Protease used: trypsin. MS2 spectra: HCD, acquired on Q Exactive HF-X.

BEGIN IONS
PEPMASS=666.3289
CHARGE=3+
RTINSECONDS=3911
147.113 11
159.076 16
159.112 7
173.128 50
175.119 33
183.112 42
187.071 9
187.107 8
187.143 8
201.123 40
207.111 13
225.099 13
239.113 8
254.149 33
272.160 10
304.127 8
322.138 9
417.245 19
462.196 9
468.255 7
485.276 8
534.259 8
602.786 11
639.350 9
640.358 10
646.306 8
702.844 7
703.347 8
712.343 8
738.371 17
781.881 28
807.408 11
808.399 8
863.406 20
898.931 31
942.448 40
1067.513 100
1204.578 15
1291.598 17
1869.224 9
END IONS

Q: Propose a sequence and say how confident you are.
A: ISAYSALSHPYFQDLER (99%)

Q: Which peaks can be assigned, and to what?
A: 175.119 is y1, 417.245 is y3, 1067.513 is y8, 534.259 is y8²⁺, 1204.578 is y9, 602.786 is y9²⁺, 1291.598 is y10, 646.306 is y10²⁺, 702.844 is y11²⁺, 738.371 is y12²⁺, 781.881 is y13²⁺, 863.406 is y14²⁺, 898.931 is y15²⁺, 942.448 is y16²⁺, 201.123 is b2, 272.160 is b3, 183.112 is b2-H2O, 254.149 is b3-H2O, 173.128 is a2, 159.076 is internal SA, 225.099 is internal SH, 304.127 is internal SAY-H2O, 322.138 is internal SAY, 703.347 is y11²⁺ 13C

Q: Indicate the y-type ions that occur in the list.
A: y1, y3, y8, y9, y10, y11, y12, y13, y14, y15 and y16.

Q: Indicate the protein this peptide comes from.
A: Cyclin-dependent kinase 6 (CDK6, Q00534), residues 289 to 305.

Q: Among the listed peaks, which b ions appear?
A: b2 and b3.

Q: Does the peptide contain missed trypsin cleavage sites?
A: No.